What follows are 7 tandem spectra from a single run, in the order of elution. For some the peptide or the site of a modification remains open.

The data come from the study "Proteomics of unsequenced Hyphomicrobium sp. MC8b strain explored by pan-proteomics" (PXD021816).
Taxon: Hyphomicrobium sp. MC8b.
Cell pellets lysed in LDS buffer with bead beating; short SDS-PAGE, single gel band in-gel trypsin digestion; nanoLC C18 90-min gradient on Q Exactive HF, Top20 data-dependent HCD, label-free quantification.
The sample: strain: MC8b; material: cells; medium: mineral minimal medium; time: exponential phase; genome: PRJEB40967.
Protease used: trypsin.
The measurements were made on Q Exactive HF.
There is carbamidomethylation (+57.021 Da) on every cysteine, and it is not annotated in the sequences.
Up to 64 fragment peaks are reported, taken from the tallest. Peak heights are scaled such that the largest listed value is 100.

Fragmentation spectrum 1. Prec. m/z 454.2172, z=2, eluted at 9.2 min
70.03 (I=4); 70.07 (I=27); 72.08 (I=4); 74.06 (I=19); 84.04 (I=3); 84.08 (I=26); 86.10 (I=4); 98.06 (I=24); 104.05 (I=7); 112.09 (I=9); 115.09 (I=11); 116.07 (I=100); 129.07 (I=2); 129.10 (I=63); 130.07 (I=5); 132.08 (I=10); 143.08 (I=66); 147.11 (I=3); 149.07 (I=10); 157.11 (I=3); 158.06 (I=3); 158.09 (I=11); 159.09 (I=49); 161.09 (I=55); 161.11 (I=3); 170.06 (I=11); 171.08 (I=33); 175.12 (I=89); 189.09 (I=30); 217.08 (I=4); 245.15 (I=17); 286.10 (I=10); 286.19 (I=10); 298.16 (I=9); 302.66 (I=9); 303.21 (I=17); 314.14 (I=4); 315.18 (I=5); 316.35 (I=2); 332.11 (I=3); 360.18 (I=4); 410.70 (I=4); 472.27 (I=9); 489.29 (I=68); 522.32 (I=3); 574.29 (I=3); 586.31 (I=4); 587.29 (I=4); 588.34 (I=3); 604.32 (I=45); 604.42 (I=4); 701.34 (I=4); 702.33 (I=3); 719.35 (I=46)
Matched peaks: 175.12 [y_1 +R], 303.21 [y_2 +K], 489.29 [y_3 +W], 604.32 [y_4 +D], 302.66 [y_4(2+)], 719.35 [y_5 +D], 360.18 [y_5(2+)], 410.70 [y_6(2+) +T], 189.09 [b_2 +ST], 157.11 [y_1-H2O], 158.09 [y_1-NH3], 286.19 [y_2-NH3], 472.27 [y_3-NH3], 586.31 [y_4-H2O], 587.29 [y_4-NH3], 701.34 [y_5-H2O], 171.08 [b_2-H2O], 286.10 [b_3-H2O], 161.09 [a_2], 217.08 [TD internal], 315.18 [WK internal], 332.11 [TDD internal], 74.06 [T immonium], 84.08 [K-NH3 immonium], 112.09 [R-NH3 immonium], 159.09 [W immonium]
ID: STDDWKR 99%
PTMs: none

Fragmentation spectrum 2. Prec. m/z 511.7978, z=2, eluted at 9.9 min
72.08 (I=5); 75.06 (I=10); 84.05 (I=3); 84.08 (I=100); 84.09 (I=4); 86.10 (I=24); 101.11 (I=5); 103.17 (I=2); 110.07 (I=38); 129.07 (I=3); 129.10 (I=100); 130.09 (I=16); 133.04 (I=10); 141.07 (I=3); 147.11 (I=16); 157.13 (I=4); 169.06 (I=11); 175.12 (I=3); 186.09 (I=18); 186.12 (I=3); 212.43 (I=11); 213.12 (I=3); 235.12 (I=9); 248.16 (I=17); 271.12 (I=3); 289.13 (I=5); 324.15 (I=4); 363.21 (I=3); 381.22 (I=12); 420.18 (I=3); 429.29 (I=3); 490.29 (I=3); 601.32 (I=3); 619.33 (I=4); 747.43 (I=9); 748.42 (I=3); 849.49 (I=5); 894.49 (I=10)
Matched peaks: 147.11 [y_1 +K], 248.16 [y_2 +T], 490.29 [y_4 +LE], 619.33 [y_5 +E], 747.43 [y_6 +K], 894.49 [y_7 +F], 129.10 [y_1-H2O], 130.09 [y_1-NH3], 601.32 [y_5-H2O], 101.11 [a_1], 84.05 [E-H2O immonium], 84.08 [K-NH3 immonium], 86.10 [L/I immonium]
ID: KFKELETK 98%
PTMs: none

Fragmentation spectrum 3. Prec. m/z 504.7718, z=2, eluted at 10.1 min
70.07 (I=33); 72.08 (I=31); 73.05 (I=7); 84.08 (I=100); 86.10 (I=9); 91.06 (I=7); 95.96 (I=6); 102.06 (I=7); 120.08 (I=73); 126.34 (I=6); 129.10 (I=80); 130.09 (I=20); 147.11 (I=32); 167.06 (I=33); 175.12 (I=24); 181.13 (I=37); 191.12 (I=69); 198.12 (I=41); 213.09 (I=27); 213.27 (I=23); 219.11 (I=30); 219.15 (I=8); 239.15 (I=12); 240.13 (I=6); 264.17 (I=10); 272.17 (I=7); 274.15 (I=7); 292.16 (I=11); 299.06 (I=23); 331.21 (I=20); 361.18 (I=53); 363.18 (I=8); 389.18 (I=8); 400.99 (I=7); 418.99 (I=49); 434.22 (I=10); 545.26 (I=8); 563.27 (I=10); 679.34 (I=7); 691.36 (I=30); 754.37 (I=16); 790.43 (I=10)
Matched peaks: 147.11 [y_1 +K], 363.18 [y_3 +SE], 434.22 [y_4 +A], 563.27 [y_5 +E], 691.36 [y_6 +K], 790.43 [y_7 +V], 219.11 [b_2 +AF], 129.10 [y_1-H2O], 130.09 [y_1-NH3], 545.26 [y_5-H2O], 191.12 [a_2], 72.08 [V immonium], 84.08 [K-NH3 immonium], 102.06 [E immonium], 120.08 [F immonium]
ID: AFVKEASEK 95%
PTMs: none

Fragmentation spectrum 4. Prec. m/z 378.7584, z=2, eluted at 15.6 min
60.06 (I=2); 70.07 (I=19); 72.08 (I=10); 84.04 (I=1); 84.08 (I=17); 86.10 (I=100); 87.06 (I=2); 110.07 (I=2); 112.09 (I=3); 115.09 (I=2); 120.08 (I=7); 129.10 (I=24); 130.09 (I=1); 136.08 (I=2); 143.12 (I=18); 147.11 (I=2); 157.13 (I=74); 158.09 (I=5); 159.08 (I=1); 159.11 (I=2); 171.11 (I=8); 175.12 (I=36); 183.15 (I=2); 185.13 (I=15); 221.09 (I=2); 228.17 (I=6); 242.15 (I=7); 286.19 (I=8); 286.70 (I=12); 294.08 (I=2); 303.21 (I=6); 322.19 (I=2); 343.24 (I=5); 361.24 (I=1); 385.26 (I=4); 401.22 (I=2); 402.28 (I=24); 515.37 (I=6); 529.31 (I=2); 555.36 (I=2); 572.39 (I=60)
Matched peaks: 175.12 [y_1 +R], 303.21 [y_2 +K], 402.28 [y_3 +V], 515.37 [y_4 +L], 572.39 [y_5 +G], 286.70 [y_5(2+)], 185.13 [b_2 +LA], 242.15 [b_3 +G], 158.09 [y_1-NH3], 286.19 [y_2-NH3], 385.26 [y_3-NH3], 555.36 [y_5-NH3], 157.13 [a_2], 143.12 [GL-CO internal], 171.11 [GL internal], 228.17 [VK internal], 72.08 [V immonium], 84.08 [K-NH3 immonium], 86.10 [L/I immonium], 112.09 [R-NH3 immonium]
ID: LAGLVKR 65% or ALGVIKR 10%

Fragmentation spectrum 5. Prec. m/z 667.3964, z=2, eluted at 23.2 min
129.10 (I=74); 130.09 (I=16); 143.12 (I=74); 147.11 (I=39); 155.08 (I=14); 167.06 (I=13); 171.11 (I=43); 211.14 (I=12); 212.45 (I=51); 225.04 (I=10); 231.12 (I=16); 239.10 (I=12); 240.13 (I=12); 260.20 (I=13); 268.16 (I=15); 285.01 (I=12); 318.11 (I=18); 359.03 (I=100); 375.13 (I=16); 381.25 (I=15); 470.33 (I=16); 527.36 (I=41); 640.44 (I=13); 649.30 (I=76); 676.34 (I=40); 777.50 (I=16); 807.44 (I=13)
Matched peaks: 147.11 [y_1 +K], 260.20 [y_2 +I], 470.33 [y_4 +PL], 527.36 [y_5 +G], 640.44 [y_6 +I], 777.50 [y_7 +H], 171.11 [b_2 +AV], 807.44 [b_7], 129.10 [y_1-H2O], 130.09 [y_1-NH3], 676.34 [b_6-H2O], 143.12 [a_2], 155.08 [GP internal], 211.14 [PL internal], 268.16 [IGP internal], 381.25 [IGPL internal]
ID: AVEEKHIGPLIK 99%
PTMs: none

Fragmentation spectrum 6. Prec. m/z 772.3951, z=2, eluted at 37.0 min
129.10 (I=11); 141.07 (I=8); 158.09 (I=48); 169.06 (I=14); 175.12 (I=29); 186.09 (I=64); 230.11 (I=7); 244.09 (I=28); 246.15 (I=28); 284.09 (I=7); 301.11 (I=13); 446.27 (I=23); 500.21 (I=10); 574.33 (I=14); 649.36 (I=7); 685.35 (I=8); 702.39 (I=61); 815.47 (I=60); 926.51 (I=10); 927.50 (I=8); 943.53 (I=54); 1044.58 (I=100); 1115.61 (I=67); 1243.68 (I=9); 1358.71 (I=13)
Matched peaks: -
ID: no reliable match

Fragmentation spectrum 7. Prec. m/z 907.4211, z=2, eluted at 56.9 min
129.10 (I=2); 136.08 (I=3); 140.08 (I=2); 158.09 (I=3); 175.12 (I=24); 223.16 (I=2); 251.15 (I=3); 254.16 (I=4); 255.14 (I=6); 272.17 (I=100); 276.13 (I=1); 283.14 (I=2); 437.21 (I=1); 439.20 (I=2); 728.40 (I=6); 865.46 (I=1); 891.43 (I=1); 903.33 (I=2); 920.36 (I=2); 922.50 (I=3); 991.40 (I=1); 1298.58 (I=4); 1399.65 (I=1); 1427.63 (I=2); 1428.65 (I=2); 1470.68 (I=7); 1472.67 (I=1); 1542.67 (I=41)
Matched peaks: 175.12 [y_1 +R], 272.17 [y_2 +P], 439.20 [b_3 +YFQ], 1427.63 [b_11], 1542.67 [b_12 +D], 158.09 [y_1-NH3], 254.16 [y_2-H2O], 255.14 [y_2-NH3], 283.14 [a_2], 1399.65 [a_11], 276.13 [FQ internal], 136.08 [Y immonium]
ID: YFQIAPCFRDEDPR 90%
PTMs: only the fixed ones